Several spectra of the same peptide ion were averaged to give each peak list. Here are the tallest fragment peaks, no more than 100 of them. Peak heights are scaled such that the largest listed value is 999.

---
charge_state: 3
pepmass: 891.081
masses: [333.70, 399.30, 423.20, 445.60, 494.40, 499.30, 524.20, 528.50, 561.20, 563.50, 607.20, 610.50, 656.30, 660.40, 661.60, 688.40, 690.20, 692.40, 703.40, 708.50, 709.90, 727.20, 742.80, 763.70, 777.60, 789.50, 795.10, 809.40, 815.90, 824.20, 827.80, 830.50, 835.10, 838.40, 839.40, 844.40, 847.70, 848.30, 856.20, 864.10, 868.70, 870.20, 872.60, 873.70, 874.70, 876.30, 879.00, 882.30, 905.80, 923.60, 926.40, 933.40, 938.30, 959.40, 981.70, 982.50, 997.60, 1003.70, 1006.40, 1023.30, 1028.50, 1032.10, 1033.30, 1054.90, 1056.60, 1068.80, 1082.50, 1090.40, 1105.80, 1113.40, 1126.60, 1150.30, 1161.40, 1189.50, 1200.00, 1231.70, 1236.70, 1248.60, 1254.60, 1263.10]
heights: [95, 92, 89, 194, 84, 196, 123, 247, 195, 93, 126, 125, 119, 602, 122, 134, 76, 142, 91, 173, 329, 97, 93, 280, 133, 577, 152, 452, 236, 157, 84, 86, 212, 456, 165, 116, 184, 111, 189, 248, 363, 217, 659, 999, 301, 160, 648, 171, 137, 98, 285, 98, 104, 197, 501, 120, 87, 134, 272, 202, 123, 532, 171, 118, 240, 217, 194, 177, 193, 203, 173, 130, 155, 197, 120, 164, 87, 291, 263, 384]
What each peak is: 561.20 is y5; 610.50 is y11++; 660.40 is y6; 661.60 is y6 isotope; 692.40 is b6-H2O; 727.20 is b13++; 789.50 is y7; 809.40 is y15++; 835.10 is b15++; 873.70 is y16++; 926.40 is b8; 938.30 is y17++; 981.70 is y18++; 1003.70 is y9; 1006.40 is b18++; 1032.10 is y19++; 1090.40 is y10; 1105.80 is y20++; 1263.10 is b23++
Suggested sequence: ADM(ox)QFTSEKPSVDESITEVDDAIK, high, 99%
Monoisotopic mass: 2670.2218 Da | Backbone bonds with an ion: 13 of 23 | Source protein: ATPase histone chaperone abo1 (abo1, O14114) | Location: 958-981 | Organism: Schizosaccharomyces pombe | Order not fixed by the main ion series: A1-Q4, P10-D13, I16-T17, D20-I23

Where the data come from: The biological material was derived from Schizosaccharomyces pombe. Acquired with CID fragmentation. Expect fragment mass errors of up to 0.5 m/z.